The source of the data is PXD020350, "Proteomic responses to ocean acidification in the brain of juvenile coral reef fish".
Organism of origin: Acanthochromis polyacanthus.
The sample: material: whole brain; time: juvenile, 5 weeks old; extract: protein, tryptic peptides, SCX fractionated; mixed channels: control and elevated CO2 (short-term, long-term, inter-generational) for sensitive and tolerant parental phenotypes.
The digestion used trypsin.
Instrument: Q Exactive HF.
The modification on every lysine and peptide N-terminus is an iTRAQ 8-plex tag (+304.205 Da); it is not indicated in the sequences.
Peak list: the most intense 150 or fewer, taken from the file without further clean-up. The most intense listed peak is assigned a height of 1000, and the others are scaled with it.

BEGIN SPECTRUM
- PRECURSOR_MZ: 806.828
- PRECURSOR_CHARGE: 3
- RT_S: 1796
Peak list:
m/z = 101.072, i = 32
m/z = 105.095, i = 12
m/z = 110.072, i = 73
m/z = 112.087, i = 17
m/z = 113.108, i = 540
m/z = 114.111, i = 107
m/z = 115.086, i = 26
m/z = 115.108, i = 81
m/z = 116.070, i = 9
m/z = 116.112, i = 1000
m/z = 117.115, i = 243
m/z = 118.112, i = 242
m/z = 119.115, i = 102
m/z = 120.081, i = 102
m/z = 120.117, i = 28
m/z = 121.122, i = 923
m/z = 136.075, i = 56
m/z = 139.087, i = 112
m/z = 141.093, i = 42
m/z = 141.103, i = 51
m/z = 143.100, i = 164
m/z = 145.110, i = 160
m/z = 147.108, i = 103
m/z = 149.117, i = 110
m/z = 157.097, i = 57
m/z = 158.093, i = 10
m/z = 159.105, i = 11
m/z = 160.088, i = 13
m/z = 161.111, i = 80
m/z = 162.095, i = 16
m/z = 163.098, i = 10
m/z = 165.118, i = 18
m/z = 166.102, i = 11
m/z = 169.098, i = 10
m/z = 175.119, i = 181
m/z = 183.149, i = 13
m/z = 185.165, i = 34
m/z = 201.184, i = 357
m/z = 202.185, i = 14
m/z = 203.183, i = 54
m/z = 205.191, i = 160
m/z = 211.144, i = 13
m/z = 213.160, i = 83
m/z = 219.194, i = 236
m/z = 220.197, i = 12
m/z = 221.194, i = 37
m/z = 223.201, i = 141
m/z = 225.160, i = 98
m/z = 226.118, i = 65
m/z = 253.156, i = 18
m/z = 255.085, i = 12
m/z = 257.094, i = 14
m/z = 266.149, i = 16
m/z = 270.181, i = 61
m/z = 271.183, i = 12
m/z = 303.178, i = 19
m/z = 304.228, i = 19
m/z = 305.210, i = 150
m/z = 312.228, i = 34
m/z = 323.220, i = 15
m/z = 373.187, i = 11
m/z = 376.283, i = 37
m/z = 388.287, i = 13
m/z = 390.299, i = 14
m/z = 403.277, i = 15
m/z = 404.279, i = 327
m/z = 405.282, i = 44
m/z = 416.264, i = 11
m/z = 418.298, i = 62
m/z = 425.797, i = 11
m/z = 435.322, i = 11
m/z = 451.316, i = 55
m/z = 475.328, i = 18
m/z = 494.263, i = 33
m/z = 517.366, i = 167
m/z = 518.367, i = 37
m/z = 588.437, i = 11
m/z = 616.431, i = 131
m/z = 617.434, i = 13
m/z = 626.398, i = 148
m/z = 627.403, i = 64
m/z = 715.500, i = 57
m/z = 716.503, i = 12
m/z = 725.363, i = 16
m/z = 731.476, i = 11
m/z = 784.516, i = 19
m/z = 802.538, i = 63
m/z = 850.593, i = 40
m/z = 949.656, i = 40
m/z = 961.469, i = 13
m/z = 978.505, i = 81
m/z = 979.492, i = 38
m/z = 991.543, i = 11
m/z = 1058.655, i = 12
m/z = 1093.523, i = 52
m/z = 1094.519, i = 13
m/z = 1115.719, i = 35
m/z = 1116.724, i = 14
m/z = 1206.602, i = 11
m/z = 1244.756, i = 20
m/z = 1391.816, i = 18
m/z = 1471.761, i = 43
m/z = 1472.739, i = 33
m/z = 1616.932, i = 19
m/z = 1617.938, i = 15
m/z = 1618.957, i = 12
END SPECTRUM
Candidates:
#1 VLVVSPQFEGKPLLQR [0.99]
PTMs: only the fixed ones
Elemental formula: C98[13C]14H188N28[15N]2O28
Theoretical neutral mass: 2417.4620 Da
Explained intensity: 60%
Bond coverage: 12 of 15
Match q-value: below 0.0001
Stretches of unproven order: P6-Q7, G10-K11, P12-L13
Identified fragments: immonium Q 101.072; immonium R-NH3 112.087; reporter 113.108; reporter 114.111; reporter 115.108; reporter 116.112; reporter 117.115; reporter 118.112; reporter 119.115; reporter 120.117; reporter 121.122; y1-NH3 158.093; y1 175.119; y2 303.178; tag ion 305.210; LVV internal 312.228; PQF internal 373.187; a1 376.283; b1 404.279; b1 13C 405.282; y3 416.264; b2 517.366; b2 13C 518.367; a3 588.437; b3 616.431; b3 13C 617.434; y5 626.398; y5 13C 627.403; b4 715.500; b4 13C 716.503; b5-H2O 784.516; b5 802.538; b14++ 1058.655; y7 1115.719; y7 13C 1116.724; y8 1244.756; y9 1391.816; y11 1616.932; y11 13C 1617.938